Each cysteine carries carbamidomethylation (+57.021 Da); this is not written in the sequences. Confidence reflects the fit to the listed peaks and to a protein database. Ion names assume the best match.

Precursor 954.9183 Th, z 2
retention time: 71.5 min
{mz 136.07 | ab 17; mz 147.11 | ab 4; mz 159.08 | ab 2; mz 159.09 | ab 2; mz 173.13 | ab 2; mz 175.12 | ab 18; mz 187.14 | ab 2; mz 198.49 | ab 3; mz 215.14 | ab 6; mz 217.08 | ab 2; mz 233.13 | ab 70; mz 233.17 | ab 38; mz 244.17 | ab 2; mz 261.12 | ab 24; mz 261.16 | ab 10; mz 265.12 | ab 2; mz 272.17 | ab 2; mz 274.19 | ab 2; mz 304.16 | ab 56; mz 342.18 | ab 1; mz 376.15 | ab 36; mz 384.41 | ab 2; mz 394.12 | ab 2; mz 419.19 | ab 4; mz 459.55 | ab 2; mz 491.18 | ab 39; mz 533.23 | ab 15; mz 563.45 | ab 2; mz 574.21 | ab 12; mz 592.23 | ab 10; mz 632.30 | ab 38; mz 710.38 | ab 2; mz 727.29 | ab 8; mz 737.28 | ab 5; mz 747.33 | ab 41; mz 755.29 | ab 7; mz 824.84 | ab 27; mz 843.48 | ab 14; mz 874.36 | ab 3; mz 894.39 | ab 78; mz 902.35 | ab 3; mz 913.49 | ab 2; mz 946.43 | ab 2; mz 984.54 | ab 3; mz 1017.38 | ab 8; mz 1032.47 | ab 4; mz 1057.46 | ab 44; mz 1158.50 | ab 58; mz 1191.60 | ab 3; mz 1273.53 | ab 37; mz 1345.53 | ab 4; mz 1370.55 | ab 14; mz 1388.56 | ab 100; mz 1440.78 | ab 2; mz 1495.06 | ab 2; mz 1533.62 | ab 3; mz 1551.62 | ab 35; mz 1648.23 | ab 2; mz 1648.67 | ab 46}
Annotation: imm. Y = 136.07 | y1 = 175.12 | internal DT = 217.08 | internal PY-CO = 233.13 | a2 = 233.17 | internal PY = 261.12 | b2 = 261.16 | y2 = 304.16 | internal PYD = 376.15 | y3 = 419.19 | internal PYDD = 491.18 | y4 = 533.23 | internal PYDDT = 592.23 | y5 = 632.30 | y6 = 747.33 | internal PYDDTY = 755.29 | y13²⁺ = 824.84 | y7 = 894.39 | y8 = 1057.46 | y9 = 1158.50 | y10 = 1273.53 | y11-H2O = 1370.55 | y11 = 1388.56 | y12-H2O = 1533.62 | y12 = 1551.62 | y13 = 1648.67
Assignment: FLPYDDTYFDVNDER
Match confidence: almost certain, 99%
Alternatives: none found
Mods: none; Monoisotopic mass: 1907.8214 Da; Precursor error: +0.4 ppm; Matched intensity: 88%; Bonds covered: 13 of 14; Protein match: Glycogen debranching enzyme (SMACR_01428, A0A8S8ZXT7); Residues: 1194-1208; Precursor neutral mass: 1907.822 Da; Order not fixed by the main ion series: F1-L2

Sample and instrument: The analysed material came from Sordaria macrospora. Sample details: strain: R19027 (wild type); genotype: wild type; genome: PRJNA391581; material: mycelium; time: 7 days; medium: BMM liquid medium; method: trypsin digestion, pH 8. The enzyme used for digestion was trypsin.